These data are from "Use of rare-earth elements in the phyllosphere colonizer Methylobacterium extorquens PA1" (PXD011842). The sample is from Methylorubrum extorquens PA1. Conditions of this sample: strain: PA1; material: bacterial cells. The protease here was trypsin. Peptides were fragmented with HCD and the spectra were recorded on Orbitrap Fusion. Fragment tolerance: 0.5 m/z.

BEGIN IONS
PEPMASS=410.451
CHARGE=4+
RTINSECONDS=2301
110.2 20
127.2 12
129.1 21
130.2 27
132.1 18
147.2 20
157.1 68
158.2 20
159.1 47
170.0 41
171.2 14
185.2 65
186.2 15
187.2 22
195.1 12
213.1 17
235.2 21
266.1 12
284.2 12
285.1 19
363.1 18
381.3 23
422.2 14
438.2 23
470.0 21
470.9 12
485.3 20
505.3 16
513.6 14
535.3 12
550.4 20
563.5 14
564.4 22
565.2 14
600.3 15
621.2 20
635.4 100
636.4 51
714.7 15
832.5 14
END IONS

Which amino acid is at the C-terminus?
Lysine, i.e. K.

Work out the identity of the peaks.
mz,ion
147.2,y1
284.2,y2
381.3,y3
832.5,y6
485.3,y7++
563.5,y9++
213.1,b2
129.1,y1-H2O
130.2,y1-NH3
266.1,y2-H2O
195.1,b2-H2O
185.2,a2
110.2,imm. H
159.1,imm. W

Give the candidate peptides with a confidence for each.
IVWDVGHQC(cam)YPHK - near certain

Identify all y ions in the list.
y1, y2, y3, y6, y7 and y9.

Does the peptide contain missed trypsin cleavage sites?
The peptide contains none.